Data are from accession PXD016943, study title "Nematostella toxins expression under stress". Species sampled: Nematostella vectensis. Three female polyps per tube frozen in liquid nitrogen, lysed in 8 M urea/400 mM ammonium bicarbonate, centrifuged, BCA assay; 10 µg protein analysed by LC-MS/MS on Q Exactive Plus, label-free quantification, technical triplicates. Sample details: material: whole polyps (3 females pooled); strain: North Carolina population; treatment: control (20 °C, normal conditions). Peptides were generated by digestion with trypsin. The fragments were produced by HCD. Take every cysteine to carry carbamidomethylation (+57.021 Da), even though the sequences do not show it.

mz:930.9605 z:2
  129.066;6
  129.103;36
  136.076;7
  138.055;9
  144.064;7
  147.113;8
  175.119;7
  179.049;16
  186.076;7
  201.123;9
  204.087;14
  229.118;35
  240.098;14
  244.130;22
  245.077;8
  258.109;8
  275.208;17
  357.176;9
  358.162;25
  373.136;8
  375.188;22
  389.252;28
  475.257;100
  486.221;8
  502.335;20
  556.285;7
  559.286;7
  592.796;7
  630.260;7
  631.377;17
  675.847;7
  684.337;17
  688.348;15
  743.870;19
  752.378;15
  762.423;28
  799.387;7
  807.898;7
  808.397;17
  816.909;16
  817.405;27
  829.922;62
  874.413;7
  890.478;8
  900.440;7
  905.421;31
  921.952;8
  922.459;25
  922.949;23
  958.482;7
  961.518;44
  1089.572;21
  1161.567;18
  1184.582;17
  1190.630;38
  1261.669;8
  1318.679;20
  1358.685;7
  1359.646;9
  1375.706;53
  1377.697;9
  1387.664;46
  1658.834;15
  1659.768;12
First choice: LDEQGGATQAQMELNKK (fairly high, 90%)
PTMs: none | Molecular formula: C76H129N23O29S | Calculated mass: 1859.9047 Da | Precursor mass error: +0.9 ppm | Intensity explained: 55% | Bond coverage: 16 of 16 | Protein match: Myosin motor domain-containing protein (NEMVEDRAFT_v1g60683, A7RUF8) | Protein's organism: Nematostella vectensis | Observed mass: 1859.906 Da
Peak assignments:
ion	m/z
y1	147.113
y2	275.208
y3	389.252
y4	502.335
y5	631.377
y6	762.423
y7	890.478
y8	961.518
y9	1089.572
y10	1190.630
y11	1261.669
y12	1318.679
y13	1375.706
y13++	688.348
y14++	752.378
y15++	816.909
y16++	874.413
b2	229.118
b3	358.162
b4	486.221
y1-H2O	129.103
y13-NH3	1358.685
y14-NH3++	743.870
y15-H2O++	807.898
y15-NH3++	808.397
a2	201.123
prec-H2O++	921.952
prec-NH3++	922.459
internal-GA	129.066
internal-EQ-H2O	240.098
internal-DE	245.077
internal-EQ	258.109
internal-ELN	357.176
internal-DEQ	373.136
y15++ 13C	817.405